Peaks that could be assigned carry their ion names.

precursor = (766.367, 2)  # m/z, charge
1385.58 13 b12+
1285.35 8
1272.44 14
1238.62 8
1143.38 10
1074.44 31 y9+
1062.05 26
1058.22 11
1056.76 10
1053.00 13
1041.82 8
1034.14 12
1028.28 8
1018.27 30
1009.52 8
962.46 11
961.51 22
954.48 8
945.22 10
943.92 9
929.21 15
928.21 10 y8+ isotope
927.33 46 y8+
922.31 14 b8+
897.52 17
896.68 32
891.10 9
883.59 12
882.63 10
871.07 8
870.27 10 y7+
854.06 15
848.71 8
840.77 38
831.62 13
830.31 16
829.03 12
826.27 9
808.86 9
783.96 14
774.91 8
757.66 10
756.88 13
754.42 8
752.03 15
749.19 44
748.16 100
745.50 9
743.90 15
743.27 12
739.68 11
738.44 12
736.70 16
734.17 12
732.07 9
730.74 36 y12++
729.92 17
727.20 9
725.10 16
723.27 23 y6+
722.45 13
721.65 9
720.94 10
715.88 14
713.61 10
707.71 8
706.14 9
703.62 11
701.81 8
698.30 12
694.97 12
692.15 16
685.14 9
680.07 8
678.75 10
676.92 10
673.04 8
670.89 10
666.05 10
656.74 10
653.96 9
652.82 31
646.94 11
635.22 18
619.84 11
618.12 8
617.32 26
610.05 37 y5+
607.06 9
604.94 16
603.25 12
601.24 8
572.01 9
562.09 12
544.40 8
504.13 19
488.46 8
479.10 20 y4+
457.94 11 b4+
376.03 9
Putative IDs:
- AQ(deam)EQFGFLMNAFK (confidence 0.80)
- AQEQ(deam)FGFLMNAFK (confidence 0.20)
Precursor neutral mass: 1530.719 Da

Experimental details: The proteins underwent trypsin digestion. For these measurements the instrument was Orbitrap Fusion Lumos and fragmentation was done by CID. Low-resolution MS/MS; allow 0.5 m/z on fragment masses.